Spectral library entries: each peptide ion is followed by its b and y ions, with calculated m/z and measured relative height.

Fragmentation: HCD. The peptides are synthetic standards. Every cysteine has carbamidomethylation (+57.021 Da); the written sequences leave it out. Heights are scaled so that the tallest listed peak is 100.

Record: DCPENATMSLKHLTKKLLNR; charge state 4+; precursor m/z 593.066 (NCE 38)
175.119 100 y1
276.065 36 b2
289.162 7 y2
402.246 22 y3
515.330 22 y4
561.859 27 y9^2
625.906 8 y10^2
643.425 15 y5
698.733 16 y18^3
725.964 21 y12^2
771.520 14 y6
791.485 23 y13^2
842.009 25 y14^2
872.568 25 y7
877.527 22 y15^2
934.549 32 y16^2
985.652 18 y8
999.070 16 y17^2
1122.711 19 y9

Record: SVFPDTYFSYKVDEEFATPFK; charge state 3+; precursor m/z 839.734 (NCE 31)
147.113 29 y1
187.108 96 b2
294.181 17 y2
334.176 17 b3
391.234 100 y3
492.282 21 y4
563.319 7 y5
710.387 10 y6
839.430 9 y7
854.417 18 y14^2
935.949 8 y15^2
968.472 15 y8
986.472 23 y16^2
1043.986 25 y17^2
1044.467 49 b9
1083.499 38 y9
1092.512 59 y18^2
1166.046 8 y19^2
1182.568 23 y10
1310.663 7 y11

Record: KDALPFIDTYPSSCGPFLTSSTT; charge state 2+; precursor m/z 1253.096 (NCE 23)
221.113 3 y2
244.129 21 b2
308.145 3 y3
315.166 6 b3
395.177 3 y4
428.250 86 b4
496.225 25 y5
525.303 3 b5
609.309 14 y6
672.372 18 b6
756.377 1 y7
785.456 61 b7
826.885 1 b15^2
853.430 14 y8
875.411 2 b16^2
900.483 19 b8
910.452 18 y9
948.945 7 b17^2
1001.530 19 b9
1005.487 9 b18^2
1056.011 12 b19^2
1070.482 9 y10
1099.527 3 b20^2
1143.043 2 b21^2
1157.514 8 y11
1164.594 100 b10
1193.567 4 b22^2
1261.646 4 b11
1341.599 83 y13
1348.678 7 b12
1435.710 7 b13
1504.662 9 y14
1595.741 8 b14
1605.710 4 y15
1652.762 8 b15
1720.737 5 y16
1833.821 1 y17
1896.884 4 b17

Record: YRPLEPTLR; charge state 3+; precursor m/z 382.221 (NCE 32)
175.119 40 y1
243.655 28 y4^2
265.658 1 b4^2
288.203 17 y2
320.172 36 b2
330.179 6 b5^2
378.706 1 b6^2
389.251 44 y3
417.224 7 b3
486.303 100 y4
491.296 1 y8^2
530.309 51 b4
615.346 3 y5
659.351 16 b5
728.430 1 y6
825.483 1 y7

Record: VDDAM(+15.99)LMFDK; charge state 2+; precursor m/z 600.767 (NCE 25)
147.113 23 y1
215.103 62 b2
262.140 21 y2
327.170 2 y5^2
330.130 32 b3
400.688 2 y6^2
401.167 10 b4
409.208 42 y3
436.206 2 y7^2
493.720 5 y8^2
540.249 34 y4
548.202 10 b5
551.233 10 y9^2
653.333 39 y5
661.286 9 b6
792.327 6 b7
800.368 37 y6
871.405 28 y7
939.395 2 b8
986.432 100 y8
1054.422 1 b9
1101.459 86 y9

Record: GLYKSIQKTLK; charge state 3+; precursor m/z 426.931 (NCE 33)
147.113 43 y1
171.113 20 b2
260.197 20 y2
334.176 4 b3
361.245 31 y3
365.745 3 y6^2
409.261 12 y7^2
462.271 4 b4
473.308 35 y8^2
489.340 28 y4
510.298 4 b9^2
549.303 11 b5
554.840 39 y9^2
611.382 2 y10^2
617.398 23 y5
662.387 4 b6
730.482 17 y6
817.514 100 y7
945.609 9 y8

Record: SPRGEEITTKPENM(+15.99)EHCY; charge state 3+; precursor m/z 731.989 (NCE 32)
182.081 4 y1
185.092 6 b2
328.654 6 b6^2
341.193 7 b3
342.112 71 y2
385.196 4 b7^2
435.719 10 b8^2
479.171 30 y3
486.243 2 b9^2
527.257 9 b5
548.197 52 y8^2
550.291 7 b10^2
598.817 11 b11^2
608.213 5 y4
612.245 8 y9^2
656.300 86 b6
662.768 4 y10^2
769.384 58 b7
793.878 4 b14^2
858.399 18 b15^2
869.292 14 y6
870.432 54 b8
926.928 30 b16^2
971.479 79 b9
998.334 7 y7
1095.387 100 y8
1099.574 46 b10
1223.482 3 y9
1324.530 4 y10

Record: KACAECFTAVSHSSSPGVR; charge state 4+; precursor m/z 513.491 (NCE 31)
175.119 30 y1
200.139 10 b2
214.634 9 y4^2
413.712 40 y8^2
428.262 20 y4
431.207 22 b4
457.228 45 y9^2
506.762 39 y10^2
515.294 15 y5
542.281 84 y11^2
560.250 48 b5
592.805 100 y12^2
602.326 34 y6
666.339 54 y13^2
689.358 50 y7
720.280 43 b6
746.354 10 y14^2
826.417 17 y8
867.349 11 b7
913.449 34 y9

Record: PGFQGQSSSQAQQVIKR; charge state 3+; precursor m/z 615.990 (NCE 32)
155.081 51 b2
175.119 43 y1
258.187 2 y4^2
302.150 34 b3
303.214 25 y2
322.216 5 y5^2
386.245 10 y6^2
416.298 42 y3
421.764 21 y7^2
430.208 56 b4
485.793 7 y8^2
487.230 5 b5
515.366 46 y4
529.309 14 y9^2
572.825 15 y10^2
615.289 27 b6
643.425 89 y5
680.371 12 y12^2
702.321 15 b7
708.881 100 y13^2
771.484 71 y6
772.911 40 y14^2
789.353 15 b8
842.521 67 y7
846.445 33 y15^2
874.956 72 y16^2
876.385 10 b9
970.579 15 y8
1004.443 19 b10
1057.611 16 y9
1075.480 14 b11
1144.643 8 y10
1203.539 3 b12
1231.675 10 y11

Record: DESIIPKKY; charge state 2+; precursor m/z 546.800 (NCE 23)
182.081 21 y1
245.077 36 b2
310.176 13 y2
332.109 26 b3
381.250 1 y6^2
424.766 42 y7^2
438.271 3 y3
445.193 36 b4
456.263 2 b8^2
489.287 26 y8^2
535.324 100 y4
558.277 25 b5
648.408 49 y5
655.330 1 b6
761.492 16 y6
783.425 1 b7
848.524 36 y7

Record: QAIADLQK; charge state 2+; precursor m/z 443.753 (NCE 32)
147.113 27 y1
200.103 13 b2
275.171 20 y2
287.663 1 y5^2
313.187 5 b3
344.205 4 y6^2
384.224 1 b4
388.255 38 y3
499.251 2 b5
503.282 39 y4
574.320 100 y5
687.404 32 y6
740.394 2 b7
758.441 8 y7

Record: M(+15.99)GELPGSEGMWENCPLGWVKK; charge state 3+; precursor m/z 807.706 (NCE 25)
147.113 2 y1
205.064 25 b2
275.208 2 y2
334.107 45 b3
374.276 3 y3
414.261 1 y7^2
447.191 19 b4
494.276 1 y8^2
544.244 1 b5
551.297 1 y9^2
560.355 1 y4
601.265 1 b6
615.819 1 y10^2
617.377 2 y5
708.858 2 y11^2
802.889 2 y13^2
827.514 5 y7
867.411 1 y14^2
910.927 2 y15^2
939.437 5 y16^2
987.964 100 y17^2
1005.402 2 b10
1044.506 19 y18^2
1101.587 3 y9
1109.027 3 y19^2
1137.538 3 y20^2
1230.630 3 y10
1604.771 1 y13